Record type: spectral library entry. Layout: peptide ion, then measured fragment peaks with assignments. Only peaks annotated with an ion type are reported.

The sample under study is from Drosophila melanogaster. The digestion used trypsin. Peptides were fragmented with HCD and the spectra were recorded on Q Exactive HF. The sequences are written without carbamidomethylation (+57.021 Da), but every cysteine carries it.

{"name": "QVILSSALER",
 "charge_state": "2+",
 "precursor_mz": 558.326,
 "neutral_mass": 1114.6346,
 "mz": [84.045, 86.097, 101.071, 157.134, 175.119, 183.113, 185.129, 200.139, 201.123, 210.124, 228.135, 323.208, 549.319, 575.317, 662.347, 757.422, 775.432, 888.513],
 "relInt": [90, 999, 105, 218, 136, 151, 109, 272, 248, 193, 160, 88, 125, 127, 382, 67, 318, 380],
 "assignment": ["Imm-E-H2O", "Imm-L/I", "a1", "AL-CO internal", "y1", "LS-H2O internal", "AL internal", "a2", "LS internal", "b2-H2O", "b2", "b3-H2O", "parent-H2O(2+)", "y5", "y6", "y7-H2O", "y7", "y8"]}
Match confidence: secure, 99%

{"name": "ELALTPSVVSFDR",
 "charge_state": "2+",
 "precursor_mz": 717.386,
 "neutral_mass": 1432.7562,
 "mz": [120.081, 157.134, 175.119, 185.093, 185.128, 215.139, 225.124, 243.134, 286.176, 296.161, 314.171, 409.245, 427.257, 453.737, 510.293, 524.249, 623.313, 722.385, 809.413, 888.459, 906.470, 989.511, 1007.517, 1120.605, 1191.644],
 "relInt": [67, 53, 173, 20, 72, 335, 64, 196, 73, 100, 221, 20, 19, 60, 80, 54, 75, 25, 82, 43, 999, 48, 354, 118, 129],
 "assignment": ["Imm-F", "LA-CO internal", "y1", "PS internal", "LA internal", "a2", "b2-H2O", "b2", "a3", "b3-H2O", "b3", "b4-H2O", "b4", "y8(2+)", "b5-H2O", "y4", "y5", "y6", "y7", "y8-H2O", "y8", "y9-H2O", "y9", "y10", "y11"]}
Match confidence: secure, 99%

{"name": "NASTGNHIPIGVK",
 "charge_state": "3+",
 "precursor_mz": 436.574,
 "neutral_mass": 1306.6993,
 "mz": [110.072, 129.102, 130.087, 147.113, 158.093, 183.150, 186.087, 211.144, 246.181, 257.173, 268.165, 303.203, 367.235, 382.246, 416.284, 467.778, 513.340, 518.297, 561.816, 626.425],
 "relInt": [365, 355, 325, 410, 569, 113, 195, 101, 105, 117, 158, 300, 144, 92, 92, 126, 999, 109, 82, 166],
 "assignment": ["Imm-H", "y1-H2O", "y1-NH3", "y1", "a2", "IP-CO internal", "b2", "IP internal", "y2", "y5(2+)", "PIG internal", "y3", "PIGV internal", "y7(2+)", "y4", "y9(2+)", "y5", "y10(2+)", "y11(2+)", "y6"]}
Match confidence: secure, 99%

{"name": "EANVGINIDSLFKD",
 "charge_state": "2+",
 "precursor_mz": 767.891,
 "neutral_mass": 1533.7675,
 "mz": [120.081, 173.093, 183.077, 186.087, 186.124, 201.087, 214.118, 228.134, 262.140, 276.172, 285.157, 297.120, 315.130, 386.202, 396.188, 409.209, 414.197, 453.208, 454.197, 609.325, 724.349, 837.436, 951.482, 1064.568, 1121.585, 1220.650],
 "relInt": [227, 166, 343, 54, 340, 186, 160, 130, 374, 212, 111, 863, 650, 171, 144, 158, 52, 204, 64, 250, 208, 132, 401, 134, 999, 127],
 "assignment": ["Imm-F", "a2", "b2-H2O", "AN internal", "NV-CO internal", "b2", "NV internal", "IN internal", "y2", "FK internal", "ANV internal", "b3-H2O", "b3", "a4", "b4-H2O", "y3", "b4", "b5-H2O", "b5-NH3", "y5", "y6", "y7", "y8", "y9", "y10", "y11"]}
Match confidence: secure, 99%

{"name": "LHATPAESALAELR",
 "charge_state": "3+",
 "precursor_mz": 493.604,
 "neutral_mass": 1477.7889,
 "mz": [102.056, 110.072, 157.134, 158.093, 169.098, 175.119, 185.129, 251.150, 260.648, 271.177, 288.203, 322.187, 395.199, 405.225, 417.246, 423.236, 488.284, 591.325, 601.368, 672.407, 720.371, 759.438, 789.391, 860.431, 878.441],
 "relInt": [182, 112, 175, 100, 140, 389, 114, 283, 113, 146, 612, 172, 139, 96, 311, 417, 999, 252, 783, 211, 135, 266, 226, 93, 117],
 "assignment": ["Imm-E", "Imm-H", "AL-CO internal", "y1-NH3", "PA internal", "y1", "AL internal", "b2", "b5(2+)", "y2-NH3", "y2", "b3", "b8-H2O(2+)", "b4-H2O", "y3", "b4", "y4", "b6", "y5", "y6", "b7", "y7", "b8-H2O", "b9-H2O", "b9"]}
Match confidence: secure, 99%